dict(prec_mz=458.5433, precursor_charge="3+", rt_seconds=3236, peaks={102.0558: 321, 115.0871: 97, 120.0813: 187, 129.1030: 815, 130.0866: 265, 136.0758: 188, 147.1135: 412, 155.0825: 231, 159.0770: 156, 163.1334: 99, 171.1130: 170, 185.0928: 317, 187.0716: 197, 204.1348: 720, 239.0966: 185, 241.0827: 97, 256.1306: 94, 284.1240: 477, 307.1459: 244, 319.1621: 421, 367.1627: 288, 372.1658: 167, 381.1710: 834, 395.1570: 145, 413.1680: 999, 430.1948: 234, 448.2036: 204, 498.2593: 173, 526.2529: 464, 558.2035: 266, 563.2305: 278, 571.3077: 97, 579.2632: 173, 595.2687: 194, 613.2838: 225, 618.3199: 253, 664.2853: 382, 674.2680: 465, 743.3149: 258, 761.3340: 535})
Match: PGEELSPTDEN(+0.98)GK
Certainty: 0.99
Next best: none
Mass error: +6.3 ppm
Cleavages seen: 11 of 12
Protein: Aldo-keto reductase family 1 member C3 (AKR1C3, P42330)
Position in protein: 124-136
Taxon: Homo sapiens
Precursor neutral mass: 1372.608 Da
Identified fragments: 102.0558 (imm E) | 129.1030 (y1-H2O) | 130.0866 (y1-NH3) | 147.1135 (y1) | 155.0825 (b2) | 159.0770 (internal-GE-CO) | 185.0928 (internal-SP) | 187.0716 (internal-GE) | 204.1348 (y2) | 256.1306 (a3) | 284.1240 (b3) | 319.1621 (y3) | 372.1658 (y7-H2O++) | 381.1710 (y7++) | 395.1570 (b4-H2O) | 413.1680 (b4) | 430.1948 (y4-H2O) | 448.2036 (y4) | 498.2593 (a5) | 526.2529 (b5) | 558.2035 (internal-PTDEN(+0.98)) | 563.2305 (y5) | 595.2687 (b6-H2O) | 613.2838 (b6) | 664.2853 (y6) | 761.3340 (y7)

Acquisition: The sample material stems from Homo sapiens. The sample: material: colorectal tissue, microdissected cells (FFPE); clinical group: adenoma. The protease used was trypsin. Ions fragmented via HCD.